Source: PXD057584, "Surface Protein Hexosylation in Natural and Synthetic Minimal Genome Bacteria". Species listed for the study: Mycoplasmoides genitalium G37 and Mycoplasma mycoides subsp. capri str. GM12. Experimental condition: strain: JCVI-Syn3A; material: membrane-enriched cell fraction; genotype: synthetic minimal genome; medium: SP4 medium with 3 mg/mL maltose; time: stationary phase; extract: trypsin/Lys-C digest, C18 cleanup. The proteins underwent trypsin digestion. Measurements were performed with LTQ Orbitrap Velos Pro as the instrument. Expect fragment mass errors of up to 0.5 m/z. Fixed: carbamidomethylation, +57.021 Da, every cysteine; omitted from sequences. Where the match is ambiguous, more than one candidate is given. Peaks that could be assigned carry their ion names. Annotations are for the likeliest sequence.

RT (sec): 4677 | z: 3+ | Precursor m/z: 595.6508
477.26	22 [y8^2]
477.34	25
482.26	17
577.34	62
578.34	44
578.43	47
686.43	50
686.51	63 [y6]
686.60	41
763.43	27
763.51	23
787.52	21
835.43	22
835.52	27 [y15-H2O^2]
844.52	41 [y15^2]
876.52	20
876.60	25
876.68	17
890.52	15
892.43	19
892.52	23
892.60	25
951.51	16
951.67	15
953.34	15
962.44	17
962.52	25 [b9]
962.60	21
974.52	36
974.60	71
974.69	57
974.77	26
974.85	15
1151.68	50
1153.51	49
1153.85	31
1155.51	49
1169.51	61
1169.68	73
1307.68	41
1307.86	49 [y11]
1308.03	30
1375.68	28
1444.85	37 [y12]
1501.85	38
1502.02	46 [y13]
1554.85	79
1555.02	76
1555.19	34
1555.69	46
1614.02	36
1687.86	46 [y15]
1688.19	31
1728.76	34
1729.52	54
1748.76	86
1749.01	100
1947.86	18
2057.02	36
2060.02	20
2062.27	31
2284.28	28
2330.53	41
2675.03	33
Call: PGEGHNLQEHSVVLIR - 35%; something else - 65%